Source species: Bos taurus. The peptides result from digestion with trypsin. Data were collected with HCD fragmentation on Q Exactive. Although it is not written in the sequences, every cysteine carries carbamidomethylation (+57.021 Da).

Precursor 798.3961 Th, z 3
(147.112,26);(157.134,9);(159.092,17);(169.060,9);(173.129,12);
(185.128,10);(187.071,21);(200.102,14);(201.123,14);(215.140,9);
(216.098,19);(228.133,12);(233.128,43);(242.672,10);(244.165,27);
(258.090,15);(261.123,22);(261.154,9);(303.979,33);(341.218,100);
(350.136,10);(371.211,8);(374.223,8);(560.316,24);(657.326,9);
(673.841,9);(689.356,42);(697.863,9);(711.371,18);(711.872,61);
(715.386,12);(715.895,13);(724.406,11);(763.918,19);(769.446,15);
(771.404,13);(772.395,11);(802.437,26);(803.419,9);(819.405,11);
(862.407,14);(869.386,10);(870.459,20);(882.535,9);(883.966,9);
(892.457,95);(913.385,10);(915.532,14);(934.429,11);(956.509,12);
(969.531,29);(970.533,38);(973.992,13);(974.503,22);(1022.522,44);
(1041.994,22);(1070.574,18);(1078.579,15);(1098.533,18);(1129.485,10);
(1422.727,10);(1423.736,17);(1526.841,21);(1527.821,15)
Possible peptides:
#1 EGYPYPCPHTLYLLESANLR | 90%
Modifications: only the fixed ones
Chemical formula: C109H161N27O32S
Bond coverage: 11 of 19
Source protein: Large ribosomal subunit protein mL37 (MRPL37, A4FUC0)
Measured neutral mass: 2392.166 Da
Residues the ladder does not order: E1-G2, P6-C7, H9-L11, S16-R20
Matched peaks: {"b2-H2O": 169.06, "b2": 187.07, "b3": 350.14, "y5": 560.32, "y6": 689.36, "y12(2+)": 715.39, "y13(2+)": 763.92, "y7": 802.44, "y15-NH3(2+)": 883.97, "y15(2+)": 892.46, "y8": 915.53, "y16(2+)": 973.99, "y17(2+)": 1022.52, "y9": 1078.58, "y13": 1526.84}